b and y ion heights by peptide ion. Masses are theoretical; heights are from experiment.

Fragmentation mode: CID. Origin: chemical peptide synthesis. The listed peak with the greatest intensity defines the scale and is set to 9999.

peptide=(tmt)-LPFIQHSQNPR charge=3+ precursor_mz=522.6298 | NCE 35
175.119|500 <y1> / 272.172|1400 <y2> / 301.156|200 <y5++> / 343.254|1999 <b1> /
369.686|2700 <y6++> / 386.215|1200 <y3> / 433.715|400 <y7++> / 440.307|300 <b2> /
483.292|3401 <b6++> / 490.257|700 <y8++> / 514.273|2700 <y4> / 526.808|400 <b7++> /
563.791|200 <y9++> / 587.375|9999 <b3> / 590.837|900 <b8++> / 601.305|8798 <y5> /
612.318|1500 <y10++> / 647.859|2500 <b9++> / 696.385|900 <b10++> / 700.460|6498 <b4> /
738.364|6899 <y6> / 828.518|6401 <b5> / 866.423|1100 <y7> / 965.577|100 <b6>

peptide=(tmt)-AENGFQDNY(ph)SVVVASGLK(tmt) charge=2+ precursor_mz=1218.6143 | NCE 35
376.276|2500 <y1> / 430.250|1500 <b2> / 489.360|800 <y2> / 544.293|1500 <b3> /
546.381|2600 <y3> / 601.314|1100 <b4> / 633.413|2900 <y4> / 666.362|400 <y10++> /
704.450|5800 <y5> / 723.384|200 <y11++> / 748.383|1500 <b5> / 780.897|200 <y12++> /
803.519|3798 <y6> / 844.927|800 <y13++> / 876.441|2700 <b6> / 902.587|3200 <y7> /
918.461|300 <y14++> / 946.971|400 <y15++> / 991.468|9999 <b7> / 1001.656|1700 <y8> /
1003.993|1000 <y16++> / 1068.514|2700 <y17++> / 1088.688|2500 <y9> / 1105.511|1600 <b8> /
1331.717|2300 <y10> / 1348.541|1899 <b9> / 1435.573|700 <b10> / 1445.760|5000 <y11> /
1534.641|1400 <b11> / 1560.787|1899 <y12> / 1633.710|2900 <b12> / 1688.846|100 <y13> /
1732.778|2800 <b13> / 1803.815|1700 <b14> / 1835.914|500 <y14> / 1890.847|400 <b15> /
1892.936|1500 <y15> / 1947.869|300 <b16>

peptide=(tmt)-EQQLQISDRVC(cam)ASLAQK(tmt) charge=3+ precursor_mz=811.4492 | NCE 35
359.213|1000 <b1> / 376.276|1700 <y1> / 487.271|1100 <b2> / 503.781|100 <y7++> /
504.334|1500 <y2> / 553.315|200 <y8++> / 575.371|1800 <y3> / 615.330|1200 <b3> /
631.366|9999 <y9++> / 664.362|1700 <b9++> / 688.456|1100 <y4> / 713.896|500 <b10++> /
728.414|1300 <b4> / 732.396|1800 <y11++> / 775.488|6498 <y5> / 788.938|4599 <y12++> /
793.912|1500 <b11++> / 829.430|500 <b12++> / 846.525|800 <y6> / 852.967|1100 <y13++> /
856.473|1899 <b5> / 872.946|900 <b13++> / 909.509|1899 <y14++> / 929.488|700 <b14++> /
965.007|2199 <b15++> / 969.557|1700 <b6> / 973.538|800 <y15++> / 1006.555|1000 <y7> /
1029.036|1800 <b16++> / 1037.568|3300 <y16++> / 1056.589|500 <b7> / 1105.624|1000 <y8> /
1171.616|3501 <b8> / 1261.725|200 <y9> / 1463.784|400 <y11> / 1857.969|100 <b14> /
1929.006|100 <b15>

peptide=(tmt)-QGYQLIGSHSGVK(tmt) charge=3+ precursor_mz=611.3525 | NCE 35
358.229|700 <b1> / 376.276|4299 <y1> / 378.732|3000 <y5++> / 415.250|600 <b2> /
422.248|1400 <y6++> / 450.759|2400 <y7++> / 475.344|1500 <y2> / 507.301|1700 <y8++> /
532.366|9999 <y3> / 563.843|700 <y9++> / 578.314|3000 <b3> / 607.330|300 <b9++> /
619.398|9501 <y4> / 627.872|800 <y10++> / 650.846|8598 <b10++> / 679.357|2199 <b11++> /
706.372|3200 <b4> / 709.404|300 <y11++> / 728.891|3300 <b12++> / 737.914|800 <y12++> /
756.457|1500 <y5> / 819.456|4699 <b5> / 843.489|700 <y6> / 900.510|2600 <y7> /
932.540|3798 <b6> / 989.562|1800 <b7> / 1013.594|300 <y8> / 1076.594|3000 <b8>

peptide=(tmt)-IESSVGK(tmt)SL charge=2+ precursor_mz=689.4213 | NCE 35
343.254|3300 <b1> / 472.297|6098 <b2> / 559.329|1899 <b3> / 576.392|1000 <y3> /
580.358|8197 <b7++> / 623.874|5000 <b8++> / 633.413|9999 <y4> / 646.361|2800 <b4> /
732.482|2400 <y5> / 745.429|2199 <b5> / 802.451|1000 <b6> / 819.514|3300 <y6> /
906.546|7699 <y7> / 1035.588|7797 <y8>

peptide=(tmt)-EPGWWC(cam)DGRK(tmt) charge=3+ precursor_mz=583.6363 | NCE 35
295.203|4599 <y3++> / 352.716|200 <y4++> / 359.213|1899 <b1> / 376.276|1000 <y1> /
432.732|300 <y5++> / 513.287|400 <b3> / 525.771|300 <y6++> / 589.398|400 <y3> /
618.811|200 <y7++> / 647.322|200 <y8++> / 687.317|1600 <b9++> / 695.848|9999 <y9++> /
699.366|1300 <b4> / 704.425|100 <y4> / 885.446|400 <b5> / 1160.503|1500 <b7> /
1236.615|100 <y7>